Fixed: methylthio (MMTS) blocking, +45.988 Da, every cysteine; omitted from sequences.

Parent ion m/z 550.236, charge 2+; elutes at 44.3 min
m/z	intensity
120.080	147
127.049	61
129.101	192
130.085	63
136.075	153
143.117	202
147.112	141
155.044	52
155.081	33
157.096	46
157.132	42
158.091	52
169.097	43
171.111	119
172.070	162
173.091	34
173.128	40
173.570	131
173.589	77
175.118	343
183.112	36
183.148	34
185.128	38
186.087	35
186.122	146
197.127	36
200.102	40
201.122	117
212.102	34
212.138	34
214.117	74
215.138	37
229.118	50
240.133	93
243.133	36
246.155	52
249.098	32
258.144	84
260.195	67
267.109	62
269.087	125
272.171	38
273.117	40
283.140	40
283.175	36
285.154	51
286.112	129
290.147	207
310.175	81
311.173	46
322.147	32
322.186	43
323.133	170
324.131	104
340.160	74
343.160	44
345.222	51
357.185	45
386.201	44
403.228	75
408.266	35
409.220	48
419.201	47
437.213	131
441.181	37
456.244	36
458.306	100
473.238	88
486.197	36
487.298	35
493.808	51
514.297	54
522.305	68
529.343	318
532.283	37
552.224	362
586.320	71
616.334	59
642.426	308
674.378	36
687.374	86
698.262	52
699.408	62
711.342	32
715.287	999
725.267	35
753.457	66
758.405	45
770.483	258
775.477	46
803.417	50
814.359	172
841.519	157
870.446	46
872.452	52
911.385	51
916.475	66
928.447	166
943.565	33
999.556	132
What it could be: {"GNNVYCLDR": "secure, 99%"}
Modified residues: only the fixed ones
Share of listed intensity explained: 32%
Organism: Mus musculus
Neutral mass: 1098.457 Da
Order not fixed by the main ion series: G1-N2
Fragment assignments: 175.118 is y1, 290.147 is y2, 403.228 is y3, 552.224 is y4, 715.287 is y5, 814.359 is y6, 172.070 is b2, 286.112 is b3, 158.091 is y1-NH3, 273.117 is y2-NH3, 386.201 is y3-NH3, 698.262 is y5-NH3, 155.044 is b2-NH3, 269.087 is b3-NH3, 136.075 is imm. Y

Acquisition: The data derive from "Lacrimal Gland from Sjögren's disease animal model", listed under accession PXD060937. Organism(s): Mus musculus. Sample details: material: lacrimal gland; strain: BALB/c; health: healthy control; time: 38 weeks of age; extract: urea lysate, S-Trap tryptic digest. Protease for the digest: trypsin. Mass spectrometer: Orbitrap Fusion ETD. Fragmentation method: HCD.